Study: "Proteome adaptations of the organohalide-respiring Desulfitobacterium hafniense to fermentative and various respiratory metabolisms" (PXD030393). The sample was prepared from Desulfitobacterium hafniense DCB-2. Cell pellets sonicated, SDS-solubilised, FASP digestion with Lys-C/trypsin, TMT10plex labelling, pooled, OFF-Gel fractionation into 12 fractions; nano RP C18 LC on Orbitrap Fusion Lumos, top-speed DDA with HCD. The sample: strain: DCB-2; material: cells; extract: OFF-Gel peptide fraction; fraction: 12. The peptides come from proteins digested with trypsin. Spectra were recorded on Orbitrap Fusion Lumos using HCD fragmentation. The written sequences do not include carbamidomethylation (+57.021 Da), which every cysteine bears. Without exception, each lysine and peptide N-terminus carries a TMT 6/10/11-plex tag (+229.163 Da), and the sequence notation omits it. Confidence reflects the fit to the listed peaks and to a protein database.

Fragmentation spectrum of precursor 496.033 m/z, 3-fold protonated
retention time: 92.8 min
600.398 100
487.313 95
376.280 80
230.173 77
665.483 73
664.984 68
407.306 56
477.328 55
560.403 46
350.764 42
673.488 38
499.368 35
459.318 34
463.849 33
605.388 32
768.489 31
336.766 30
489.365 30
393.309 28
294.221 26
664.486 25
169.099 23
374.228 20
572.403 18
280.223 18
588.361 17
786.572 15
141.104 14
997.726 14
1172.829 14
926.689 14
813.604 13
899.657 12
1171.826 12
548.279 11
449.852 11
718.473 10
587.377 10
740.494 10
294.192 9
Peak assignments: y1 at 376.280; y2 at 489.365; y3 at 560.403; y4 at 673.488; y5 at 786.572; y6 at 899.657; b1 2+ at 294.221; b2 2+ at 350.764; b3 at 813.604; b3 2+ at 407.306; b4 at 926.689; b4 2+ at 463.849; b5 at 997.726; b5 2+ at 499.368; tag ion at 230.173
Proposed sequence: KLLLAIK, low, 50%; else KILLALK, low, 50%
The sequence fits with Ile and with Leu.
Neutral mass: 1485.077 Da